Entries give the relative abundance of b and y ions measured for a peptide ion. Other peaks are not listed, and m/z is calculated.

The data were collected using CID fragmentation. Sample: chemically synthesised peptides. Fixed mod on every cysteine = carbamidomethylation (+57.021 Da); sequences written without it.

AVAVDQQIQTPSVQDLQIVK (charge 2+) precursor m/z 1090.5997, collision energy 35
```text
359.265=3% y3+,
456.245=2% b5+,
487.324=4% y4+,
584.304=4% b6+,
600.408=5% y5+,
712.362=8% b7+,
715.435=6% y6+,
798.951=1% y14++,
825.446=22% b8+,
843.493=14% y7+,
862.981=5% y15++,
920.494=3% y16++,
942.562=4% y8+,
953.505=18% b9+,
970.028=1% y17++,
1005.547=2% y18++,
1029.594=5% y9+,
1054.553=49% b10+,
1055.081=26% y19++,
1126.647=100% y10+,
1151.605=1% b11+,
1227.694=42% y11+,
1238.638=2% b12+,
1337.706=8% b13+,
1355.753=22% y12+,
1465.765=2% b14+,
1468.837=13% y13+,
1580.792=2% b15+,
1596.896=4% y14+,
1693.875=3% b16+,
1724.954=1% y15+,
1821.934=4% b17+,
1839.981=1% y16+,
1935.018=3% b18+
```

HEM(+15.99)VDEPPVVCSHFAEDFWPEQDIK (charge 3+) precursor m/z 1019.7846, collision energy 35
```text
314.623=3% b5++,
365.193=4% y6++,
375.224=1% y3+,
379.145=1% b6++,
414.144=3% b3+,
427.671=4% b7++,
476.197=3% b8++,
503.282=5% y4+,
513.213=4% b4+,
525.732=4% b9++,
628.240=38% b5+,
632.325=4% y5+,
653.801=4% y10++,
689.320=3% y11++,
729.378=74% y6+,
757.282=35% b6+,
762.854=4% y12++,
767.327=10% b13++,
831.383=24% y13++,
840.861=18% b14++,
854.335=9% b7+,
874.899=5% y14++,
876.379=21% b15++,
915.457=24% y7+,
940.901=14% b16++,
951.388=3% b8+,
954.915=6% y15++,
998.414=100% b17++,
1004.449=18% y16++,
1050.456=14% b9+,
1053.983=3% y17++,
1062.526=37% y8+,
1071.948=36% b18++,
1102.510=6% y18++,
1149.525=14% b10+,
1151.036=72% y19++,
1164.988=99% b19++,
1177.552=15% y9+,
1215.557=26% y20++,
1273.071=10% y21++,
1278.036=9% b21++,
1306.595=17% y10+,
1309.555=6% b11+,
1322.605=14% y22++,
1342.065=6% b22++,
1377.632=28% y11+,
1396.587=23% b12+,
1399.578=35% b23++,
1456.120=10% b24++,
1460.644=5% y24++,
1524.701=21% y12+,
1533.646=3% b13+,
1661.759=3% y13+,
1748.792=3% y14+,
1751.752=3% b15+,
1908.822=5% y15+
```

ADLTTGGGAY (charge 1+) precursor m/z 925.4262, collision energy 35
```text
424.183=5% y5+,
502.251=3% b5+,
525.230=19% y6+,
559.272=3% b6+,
616.294=7% b7+,
626.278=11% y7+,
673.315=14% b8+,
739.362=9% y8+,
744.352=100% b9+,
854.389=4% y9+
```

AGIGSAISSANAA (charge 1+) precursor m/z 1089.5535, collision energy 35
```text
386.203=2% b5+,
457.241=2% b6+,
520.236=3% y6+,
570.325=12% b7+,
633.320=8% y7+,
657.357=9% b8+,
704.357=4% y8+,
744.389=6% b9+,
791.389=4% y9+,
815.426=2% b10+,
848.411=7% y10+,
929.469=81% b11+,
961.495=4% y11+,
1000.506=100% b12+,
1018.516=5% y12+
```

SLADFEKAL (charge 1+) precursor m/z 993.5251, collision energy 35
```text
331.234=4% y3+,
387.187=3% b4+,
460.277=4% y4+,
534.256=6% b5+,
607.345=6% y5+,
663.298=20% b6+,
722.372=5% y6+,
791.393=14% b7+,
793.409=4% y7+,
862.430=100% b8+
```

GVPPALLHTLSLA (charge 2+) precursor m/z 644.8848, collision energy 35
```text
566.840=100% y11++,
600.361=6% b12++,
616.374=2% y12++,
1035.620=1% y10+
```

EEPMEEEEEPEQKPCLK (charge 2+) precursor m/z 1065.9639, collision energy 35
```text
420.228=1% y3+,
487.186=10% b4+,
517.280=33% y4+,
616.228=7% b5+,
645.375=8% y5+,
745.271=9% b6+,
758.353=5% y12++,
773.434=10% y6+,
822.875=4% y13++,
856.354=6% b14++,
874.313=15% b7+,
902.476=2% y7+,
936.921=100% y15++,
992.911=3% b16++,
999.529=65% y8+,
1001.443=17% y16++,
1003.356=8% b8+,
1128.572=16% y9+,
1132.399=18% b9+,
1229.451=1% b10+,
1257.614=11% y10+,
1358.494=4% b11+,
1386.657=9% y11+,
1486.553=4% b12+,
1515.700=8% y12+,
1614.648=5% b13+,
1644.742=2% y13+
```

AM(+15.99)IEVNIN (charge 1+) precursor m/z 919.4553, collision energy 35
```text
332.164=1% b3+,
459.256=3% y4+,
461.206=4% b4+,
560.275=14% b5+,
588.299=2% y5+,
674.318=15% b6+,
701.383=4% y6+,
787.402=100% b7+
```

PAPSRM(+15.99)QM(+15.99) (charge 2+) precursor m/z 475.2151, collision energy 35
```text
169.097=5% b2+,
391.170=100% y6++,
392.692=2% b7++,
426.689=6% y7++,
684.280=1% y5+,
781.333=22% y6+,
784.377=1% b7+
```

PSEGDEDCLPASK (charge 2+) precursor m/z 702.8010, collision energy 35
```text
234.145=10% y2+,
305.182=4% y3+,
314.135=7% b3+,
371.156=4% b4+,
395.692=1% y7++,
402.235=100% y4+,
486.183=37% b5+,
515.319=15% y5+,
517.727=2% y9++,
546.237=2% y10++,
610.759=5% y11++,
615.226=14% b6+,
654.275=12% y12++,
675.349=51% y6+,
730.253=32% b7+,
790.376=33% y7+,
890.283=7% b8+,
919.419=57% y8+,
1003.367=42% b9+,
1034.446=15% y9+,
1091.467=47% y10+,
1100.420=3% b10+,
1171.457=9% b11+,
1220.510=35% y11+,
1258.489=7% b12+,
1307.542=22% y12+
```

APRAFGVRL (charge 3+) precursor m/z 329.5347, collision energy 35
```text
132.102=4% y1+,
169.097=2% b2+,
194.139=1% y3++,
198.621=2% b4++,
222.650=8% y4++,
272.156=13% b5++,
288.203=8% y2+,
296.184=6% y5++,
300.666=5% b6++,
387.271=8% y3+,
396.235=4% b4+,
409.753=17% y7++,
428.251=5% b8++,
444.293=42% y4+,
458.280=100% y8++,
543.304=6% b5+,
600.325=1% b6+
```